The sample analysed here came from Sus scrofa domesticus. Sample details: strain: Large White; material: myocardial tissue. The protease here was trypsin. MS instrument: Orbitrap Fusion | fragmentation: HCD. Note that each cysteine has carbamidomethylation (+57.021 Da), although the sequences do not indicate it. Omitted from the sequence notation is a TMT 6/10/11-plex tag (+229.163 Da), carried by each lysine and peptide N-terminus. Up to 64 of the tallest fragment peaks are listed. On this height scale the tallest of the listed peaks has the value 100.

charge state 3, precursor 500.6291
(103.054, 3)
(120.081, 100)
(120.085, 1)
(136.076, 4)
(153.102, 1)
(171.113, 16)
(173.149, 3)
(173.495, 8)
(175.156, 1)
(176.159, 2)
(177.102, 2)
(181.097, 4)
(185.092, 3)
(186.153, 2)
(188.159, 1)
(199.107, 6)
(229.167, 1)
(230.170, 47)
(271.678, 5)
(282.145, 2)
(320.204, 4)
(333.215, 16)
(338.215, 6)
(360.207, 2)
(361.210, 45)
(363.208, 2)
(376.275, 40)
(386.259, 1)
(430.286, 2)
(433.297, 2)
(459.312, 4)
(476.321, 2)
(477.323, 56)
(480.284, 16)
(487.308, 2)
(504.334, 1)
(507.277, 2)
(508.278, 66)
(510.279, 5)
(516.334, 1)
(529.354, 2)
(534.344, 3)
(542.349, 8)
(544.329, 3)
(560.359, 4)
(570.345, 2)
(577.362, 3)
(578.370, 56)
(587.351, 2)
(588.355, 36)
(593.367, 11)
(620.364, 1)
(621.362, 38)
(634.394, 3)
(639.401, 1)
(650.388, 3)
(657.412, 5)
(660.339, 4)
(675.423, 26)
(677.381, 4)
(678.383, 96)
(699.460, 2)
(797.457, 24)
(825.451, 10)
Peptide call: MFLGFPTTK, probability 99%
Modified residues: only the fixed ones | Molecular formula: C66[13C]8H116N12[15N]2O16S | Monoisotopic mass: 1498.8624 Da | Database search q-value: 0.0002 | Stretches of unproven order: none
Labelled peaks:
(103.054, 3) [?]
(120.081, 100) [immonium F]
(120.085, 1) [?]
(136.076, 4) [?]
(153.102, 1) [?]
(171.113, 16) [int LG]
(173.149, 3) [?]
(173.495, 8) [?]
(175.156, 1) [?]
(176.159, 2) [?]
(177.102, 2) [?]
(181.097, 4) [int PT-H2O]
(185.092, 3) [?]
(186.153, 2) [?]
(188.159, 1) [?]
(199.107, 6) [int PT]
(229.167, 1) [?]
(230.170, 47) [cleaved tag]
(271.678, 5) [?]
(282.145, 2) [?]
(320.204, 4) [?]
(333.215, 16) [a1]
(338.215, 6) [y4++]
(360.207, 2) [?]
(361.210, 45) [b1]
(363.208, 2) [?]
(376.275, 40) [y1]
(386.259, 1) [?]
(430.286, 2) [?]
(433.297, 2) [?]
(459.312, 4) [y2-H2O]
(476.321, 2) [?]
(477.323, 56) [y2]
(480.284, 16) [a2]
(487.308, 2) [?]
(504.334, 1) [?]
(507.277, 2) [?]
(508.278, 66) [b2]
(510.279, 5) [?]
(516.334, 1) [?]
(529.354, 2) [?]
(534.344, 3) [?]
(542.349, 8) [?]
(544.329, 3) [?]
(560.359, 4) [y3-H2O]
(570.345, 2) [?]
(577.362, 3) [?]
(578.370, 56) [y3]
(587.351, 2) [?]
(588.355, 36) [?]
(593.367, 11) [a3]
(620.364, 1) [?]
(621.362, 38) [b3]
(634.394, 3) [?]
(639.401, 1) [?]
(650.388, 3) [a4]
(657.412, 5) [y4-H2O]
(660.339, 4) [?]
(675.423, 26) [y4]
(677.381, 4) [?]
(678.383, 96) [b4]
(699.460, 2) [?]
(797.457, 24) [a5]
(825.451, 10) [b5]